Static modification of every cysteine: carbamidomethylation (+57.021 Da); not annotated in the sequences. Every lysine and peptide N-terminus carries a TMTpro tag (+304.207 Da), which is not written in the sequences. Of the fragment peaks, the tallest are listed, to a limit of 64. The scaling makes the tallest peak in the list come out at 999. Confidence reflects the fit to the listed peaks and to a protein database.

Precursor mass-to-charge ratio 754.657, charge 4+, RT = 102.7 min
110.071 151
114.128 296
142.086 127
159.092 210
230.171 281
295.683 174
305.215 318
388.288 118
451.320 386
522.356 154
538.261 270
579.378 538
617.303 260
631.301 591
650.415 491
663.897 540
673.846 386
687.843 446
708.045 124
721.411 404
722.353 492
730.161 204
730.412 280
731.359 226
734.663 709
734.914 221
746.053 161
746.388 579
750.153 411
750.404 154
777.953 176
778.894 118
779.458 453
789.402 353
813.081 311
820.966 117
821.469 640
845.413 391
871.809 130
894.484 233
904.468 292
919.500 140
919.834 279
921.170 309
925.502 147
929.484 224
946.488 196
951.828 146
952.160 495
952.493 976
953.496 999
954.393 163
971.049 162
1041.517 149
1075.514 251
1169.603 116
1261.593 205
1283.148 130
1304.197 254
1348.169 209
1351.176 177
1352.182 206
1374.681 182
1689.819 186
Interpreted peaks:
159.092 imm(W)
295.683 b2++
305.215 whole tag
451.320 y1
522.356 y2
538.261 b5++
579.378 y3
631.301 b6++
650.415 y4
663.897 y7++
687.843 b7++
708.045 b11+++
721.411 y8++
722.353 b8-H2O++
730.161 precursor-H3PO4++++
730.412 precursor-H3PO4++++ iso1
731.359 b8++
746.388 b12+++
750.153 precursor-H2O++++
750.404 precursor-NH3++++
777.953 y9++
778.894 b9-H2O++
779.458 y5
789.402 b13+++
813.081 b14+++
821.469 y10++
845.413 b10++
894.484 y6
971.049 y12++
1075.514 b5
1261.593 b6
1283.148 b16++
1374.681 b7
1689.819 b10
Sequences that fit: {"ERLY[Phospho]EWISIDKDEAGAK": "99%"}
Mods: phosphorylation on Y4 | Theoretical neutral mass: 3014.5936 Da | Explained intensity: 56% | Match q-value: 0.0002 | Precursor neutral mass: 3014.599 Da | Order not shown by the fragments: E1-R2, L3-E5

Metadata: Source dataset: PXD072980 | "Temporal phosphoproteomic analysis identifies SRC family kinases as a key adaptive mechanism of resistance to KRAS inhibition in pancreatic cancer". Sample from Homo sapiens. Sample conditions: strain: Panc 04.03; material: pancreatic cancer cells. The proteins were cleaved with trypsin. Instrument: Orbitrap Exploris 480; fragmentation: HCD.